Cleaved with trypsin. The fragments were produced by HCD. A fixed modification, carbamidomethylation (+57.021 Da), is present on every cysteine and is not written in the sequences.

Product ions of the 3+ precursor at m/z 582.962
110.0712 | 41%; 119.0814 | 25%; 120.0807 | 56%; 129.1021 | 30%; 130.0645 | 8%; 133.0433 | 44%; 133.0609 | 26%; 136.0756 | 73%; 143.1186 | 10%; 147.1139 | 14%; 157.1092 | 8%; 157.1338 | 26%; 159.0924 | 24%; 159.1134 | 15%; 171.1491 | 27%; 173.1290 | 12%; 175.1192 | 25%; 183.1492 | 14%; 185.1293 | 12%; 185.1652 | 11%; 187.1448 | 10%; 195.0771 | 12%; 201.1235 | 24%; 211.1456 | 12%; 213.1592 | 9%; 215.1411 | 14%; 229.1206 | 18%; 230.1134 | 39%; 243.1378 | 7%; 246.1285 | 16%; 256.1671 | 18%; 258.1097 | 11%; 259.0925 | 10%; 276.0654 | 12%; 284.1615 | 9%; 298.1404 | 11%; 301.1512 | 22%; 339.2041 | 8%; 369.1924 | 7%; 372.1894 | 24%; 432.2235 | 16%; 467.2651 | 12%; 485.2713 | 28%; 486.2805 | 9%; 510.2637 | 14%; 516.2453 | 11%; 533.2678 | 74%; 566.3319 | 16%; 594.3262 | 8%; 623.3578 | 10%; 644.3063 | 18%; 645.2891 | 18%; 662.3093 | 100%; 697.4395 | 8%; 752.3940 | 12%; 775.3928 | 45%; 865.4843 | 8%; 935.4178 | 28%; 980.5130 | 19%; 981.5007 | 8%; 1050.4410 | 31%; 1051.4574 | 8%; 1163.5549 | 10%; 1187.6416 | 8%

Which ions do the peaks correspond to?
{"432.2235": "y3 +RQE", "533.2678": "y4 +T", "662.3093": "y5 +E", "775.3928": "y6 +L", "935.4178": "y7 +C", "1050.4410": "y8 +D", "230.1134": "b2 +TQ", "301.1512": "b3 +A", "372.1894": "b4 +A", "485.2713": "b5 +L", "258.1097": "y2-H2O", "259.0925": "y2-NH3", "516.2453": "y4-NH3", "644.3063": "y5-H2O", "645.2891": "y5-NH3", "467.2651": "b5-H2O", "566.3319": "b6-H2O", "256.1671": "int. AAL", "133.0433": "immonium C(cam)"}

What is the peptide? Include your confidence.
TQAALVLDCLETRQE
Reliability: 0.99

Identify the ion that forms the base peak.
The signal at m/z 662.3093 is annotated y5: the last 5 residues (ETRQE), charge 1+.

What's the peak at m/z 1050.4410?
m/z 1050.4410 is labelled y8, which refers to the last 8 residues (DCLETRQE), charge 1+.

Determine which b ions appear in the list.
b2, b3, b4 and b5.